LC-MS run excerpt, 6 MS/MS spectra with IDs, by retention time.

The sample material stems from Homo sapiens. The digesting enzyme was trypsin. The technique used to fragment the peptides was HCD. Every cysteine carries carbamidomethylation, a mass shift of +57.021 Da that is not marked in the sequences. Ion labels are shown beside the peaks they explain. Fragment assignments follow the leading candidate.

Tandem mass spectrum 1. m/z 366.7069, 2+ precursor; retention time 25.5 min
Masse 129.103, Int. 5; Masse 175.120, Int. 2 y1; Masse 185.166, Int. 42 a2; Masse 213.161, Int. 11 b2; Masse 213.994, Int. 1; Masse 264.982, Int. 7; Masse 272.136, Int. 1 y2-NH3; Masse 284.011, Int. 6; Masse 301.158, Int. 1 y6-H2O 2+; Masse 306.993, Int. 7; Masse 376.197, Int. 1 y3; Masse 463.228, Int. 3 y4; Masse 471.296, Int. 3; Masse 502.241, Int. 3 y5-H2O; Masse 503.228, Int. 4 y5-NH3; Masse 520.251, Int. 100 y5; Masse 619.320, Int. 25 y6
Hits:
* IVGSSNR	99%
PTMs: none; Calculated mass: 731.3926 Da; Backbone bonds with an ion: 5 of 6

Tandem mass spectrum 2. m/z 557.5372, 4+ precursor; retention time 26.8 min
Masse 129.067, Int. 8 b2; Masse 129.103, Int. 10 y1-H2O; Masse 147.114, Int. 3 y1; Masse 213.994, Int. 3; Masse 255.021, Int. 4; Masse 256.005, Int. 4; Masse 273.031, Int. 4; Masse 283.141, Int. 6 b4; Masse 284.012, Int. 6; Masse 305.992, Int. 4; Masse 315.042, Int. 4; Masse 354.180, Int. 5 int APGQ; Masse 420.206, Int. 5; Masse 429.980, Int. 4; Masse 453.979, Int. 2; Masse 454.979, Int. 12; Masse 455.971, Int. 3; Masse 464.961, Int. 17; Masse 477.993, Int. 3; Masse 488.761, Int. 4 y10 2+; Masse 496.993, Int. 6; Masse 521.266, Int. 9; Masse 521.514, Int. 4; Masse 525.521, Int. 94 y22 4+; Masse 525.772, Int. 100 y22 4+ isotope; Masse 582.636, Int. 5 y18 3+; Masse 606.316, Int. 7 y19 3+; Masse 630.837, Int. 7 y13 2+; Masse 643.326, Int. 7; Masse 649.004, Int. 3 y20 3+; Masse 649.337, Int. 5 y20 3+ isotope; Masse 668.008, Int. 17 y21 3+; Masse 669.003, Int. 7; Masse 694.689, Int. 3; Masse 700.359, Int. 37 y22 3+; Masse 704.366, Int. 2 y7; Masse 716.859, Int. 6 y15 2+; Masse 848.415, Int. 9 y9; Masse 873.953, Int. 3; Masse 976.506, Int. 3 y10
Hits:
* GAPGQAGQKGDQGVKGSSGEQGVK	90%
PTMs: none; Calculated mass: 2226.0989 Da; Backbone bonds with an ion: 11 of 23

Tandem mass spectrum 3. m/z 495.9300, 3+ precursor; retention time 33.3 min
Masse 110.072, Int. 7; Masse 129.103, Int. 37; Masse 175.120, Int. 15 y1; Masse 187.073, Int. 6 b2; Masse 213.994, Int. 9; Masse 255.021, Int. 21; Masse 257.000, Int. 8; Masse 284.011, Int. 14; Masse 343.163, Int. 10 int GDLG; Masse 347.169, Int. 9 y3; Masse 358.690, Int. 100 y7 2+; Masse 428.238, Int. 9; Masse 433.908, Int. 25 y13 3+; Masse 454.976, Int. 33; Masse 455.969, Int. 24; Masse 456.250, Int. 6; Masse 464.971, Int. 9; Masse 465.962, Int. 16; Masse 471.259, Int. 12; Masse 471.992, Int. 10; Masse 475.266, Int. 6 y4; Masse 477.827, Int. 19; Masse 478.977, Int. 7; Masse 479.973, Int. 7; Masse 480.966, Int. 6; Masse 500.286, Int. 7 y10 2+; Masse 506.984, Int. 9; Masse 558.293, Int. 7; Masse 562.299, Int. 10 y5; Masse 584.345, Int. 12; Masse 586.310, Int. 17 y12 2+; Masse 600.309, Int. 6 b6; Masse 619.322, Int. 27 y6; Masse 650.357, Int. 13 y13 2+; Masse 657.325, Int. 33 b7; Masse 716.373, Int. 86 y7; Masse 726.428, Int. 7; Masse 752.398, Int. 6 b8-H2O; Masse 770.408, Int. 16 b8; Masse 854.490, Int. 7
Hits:
* GEKGDLGLPGSKGDR	99%
PTMs: none; Calculated mass: 1484.7583 Da; Backbone bonds with an ion: 11 of 14

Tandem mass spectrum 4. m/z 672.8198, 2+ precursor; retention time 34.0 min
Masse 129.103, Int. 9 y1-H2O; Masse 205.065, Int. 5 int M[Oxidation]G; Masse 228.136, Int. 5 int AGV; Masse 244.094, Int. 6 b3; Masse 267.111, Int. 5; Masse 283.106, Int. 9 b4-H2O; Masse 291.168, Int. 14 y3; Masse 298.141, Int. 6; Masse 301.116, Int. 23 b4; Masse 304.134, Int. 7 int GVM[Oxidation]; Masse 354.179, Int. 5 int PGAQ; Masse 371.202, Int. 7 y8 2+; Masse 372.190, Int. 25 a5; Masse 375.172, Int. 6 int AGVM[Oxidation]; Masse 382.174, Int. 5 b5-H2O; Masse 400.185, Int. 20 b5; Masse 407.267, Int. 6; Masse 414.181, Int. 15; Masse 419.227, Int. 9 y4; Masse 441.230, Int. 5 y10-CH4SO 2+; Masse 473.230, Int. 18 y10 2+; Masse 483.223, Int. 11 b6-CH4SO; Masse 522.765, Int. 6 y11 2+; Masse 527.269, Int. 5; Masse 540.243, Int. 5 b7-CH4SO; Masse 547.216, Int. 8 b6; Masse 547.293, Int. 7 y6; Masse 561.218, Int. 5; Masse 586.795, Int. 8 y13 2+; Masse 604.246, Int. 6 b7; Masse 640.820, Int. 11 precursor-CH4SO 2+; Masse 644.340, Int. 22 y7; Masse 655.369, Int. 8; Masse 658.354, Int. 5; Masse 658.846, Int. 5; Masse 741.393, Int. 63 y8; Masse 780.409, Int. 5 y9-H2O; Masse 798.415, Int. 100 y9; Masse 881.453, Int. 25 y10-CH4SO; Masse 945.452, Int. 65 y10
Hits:
* GDAGVM[Oxidation]GPPGAQGSK	99%
PTMs: oxidation on M6; Calculated mass: 1343.6140 Da; Backbone bonds with an ion: 10 of 14

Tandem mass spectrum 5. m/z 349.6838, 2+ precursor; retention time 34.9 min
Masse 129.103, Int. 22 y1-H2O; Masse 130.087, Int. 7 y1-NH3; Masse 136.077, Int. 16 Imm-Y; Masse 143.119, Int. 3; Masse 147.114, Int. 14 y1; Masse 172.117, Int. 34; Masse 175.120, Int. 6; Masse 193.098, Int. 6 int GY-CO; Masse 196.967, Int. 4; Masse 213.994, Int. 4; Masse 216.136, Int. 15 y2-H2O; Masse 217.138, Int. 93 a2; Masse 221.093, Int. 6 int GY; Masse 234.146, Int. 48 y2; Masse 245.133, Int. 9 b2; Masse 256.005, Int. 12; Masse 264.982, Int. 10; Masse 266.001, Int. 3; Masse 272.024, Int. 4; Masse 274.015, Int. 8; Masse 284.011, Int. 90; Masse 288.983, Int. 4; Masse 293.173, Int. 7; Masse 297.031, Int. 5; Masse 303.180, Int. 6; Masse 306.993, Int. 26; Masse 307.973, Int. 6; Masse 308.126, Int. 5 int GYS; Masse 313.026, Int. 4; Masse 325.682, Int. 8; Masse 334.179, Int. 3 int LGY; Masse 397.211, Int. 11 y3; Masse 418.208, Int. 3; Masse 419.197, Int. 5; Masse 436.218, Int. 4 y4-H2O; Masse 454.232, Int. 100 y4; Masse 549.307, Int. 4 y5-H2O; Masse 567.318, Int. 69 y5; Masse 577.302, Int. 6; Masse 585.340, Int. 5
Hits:
* MLGYSK	99%
PTMs: none; Calculated mass: 697.3469 Da; Backbone bonds with an ion: 5 of 5

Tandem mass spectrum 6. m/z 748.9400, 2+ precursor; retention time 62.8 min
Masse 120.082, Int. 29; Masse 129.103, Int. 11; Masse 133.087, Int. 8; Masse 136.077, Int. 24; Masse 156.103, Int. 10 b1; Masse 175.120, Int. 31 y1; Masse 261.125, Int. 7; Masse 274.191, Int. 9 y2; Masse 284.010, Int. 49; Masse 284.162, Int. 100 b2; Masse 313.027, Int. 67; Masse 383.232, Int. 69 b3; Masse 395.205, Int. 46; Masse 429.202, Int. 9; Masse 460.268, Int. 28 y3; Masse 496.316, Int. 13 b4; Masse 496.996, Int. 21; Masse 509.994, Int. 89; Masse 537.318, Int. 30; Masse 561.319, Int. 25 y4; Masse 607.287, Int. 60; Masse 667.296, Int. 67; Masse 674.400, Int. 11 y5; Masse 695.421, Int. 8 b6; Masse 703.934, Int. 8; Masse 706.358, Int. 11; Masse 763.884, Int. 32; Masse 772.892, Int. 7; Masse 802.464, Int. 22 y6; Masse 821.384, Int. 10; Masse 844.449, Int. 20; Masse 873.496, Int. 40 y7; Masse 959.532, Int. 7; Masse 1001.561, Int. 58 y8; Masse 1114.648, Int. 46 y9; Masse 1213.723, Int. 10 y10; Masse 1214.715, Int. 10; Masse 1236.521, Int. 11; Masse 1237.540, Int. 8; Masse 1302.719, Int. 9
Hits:
* [Acetyl]-LQVLQAQLTWVR	99%
PTMs: acetylation on the N-terminus; Calculated mass: 1495.8511 Da; Backbone bonds with an ion: 11 of 11